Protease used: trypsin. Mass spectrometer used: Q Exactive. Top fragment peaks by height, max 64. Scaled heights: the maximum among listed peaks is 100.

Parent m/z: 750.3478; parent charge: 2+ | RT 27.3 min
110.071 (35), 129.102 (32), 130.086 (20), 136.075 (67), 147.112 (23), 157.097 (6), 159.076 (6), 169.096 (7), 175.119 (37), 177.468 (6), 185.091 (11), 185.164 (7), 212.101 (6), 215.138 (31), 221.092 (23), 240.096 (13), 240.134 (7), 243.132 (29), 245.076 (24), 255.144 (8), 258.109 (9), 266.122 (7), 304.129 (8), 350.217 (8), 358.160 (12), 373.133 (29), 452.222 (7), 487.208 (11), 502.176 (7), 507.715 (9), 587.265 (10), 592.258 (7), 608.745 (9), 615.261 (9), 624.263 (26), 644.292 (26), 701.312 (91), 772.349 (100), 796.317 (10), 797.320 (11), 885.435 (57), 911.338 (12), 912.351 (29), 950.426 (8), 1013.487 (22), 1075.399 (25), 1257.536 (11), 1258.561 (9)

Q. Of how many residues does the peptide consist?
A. 14 residues long.

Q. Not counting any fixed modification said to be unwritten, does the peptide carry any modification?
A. Nope.

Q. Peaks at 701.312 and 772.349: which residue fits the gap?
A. Gap: 71.037 | Match: alanine (A) | Residue mass: 71.037

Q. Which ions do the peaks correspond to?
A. 175.119 is y_1 +R; 587.265 is y_5; 644.292 is y_6 +G; 701.312 is y_7 +G; 772.349 is y_8 +A; 885.435 is y_9 +L; 1013.487 is y_10 +Q; 243.132 is b_2 +IE; 358.160 is b_3 +D; 487.208 is b_4 +E; 615.261 is b_5 +Q; 215.138 is a_2; 240.096 is internal EQ-H2O; 245.076 is internal ED; 258.109 is internal EQ; 373.133 is internal DEQ; 502.176 is internal EDEQ; 110.071 is imm. H

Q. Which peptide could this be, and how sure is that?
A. IEDEQLAGGGMSHR, 99%

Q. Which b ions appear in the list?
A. b2, b3, b4 and b5.

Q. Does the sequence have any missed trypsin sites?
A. Missed sites: 0.

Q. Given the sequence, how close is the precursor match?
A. The computed m/z is 750.3490; the error is therefore -1.6 ppm.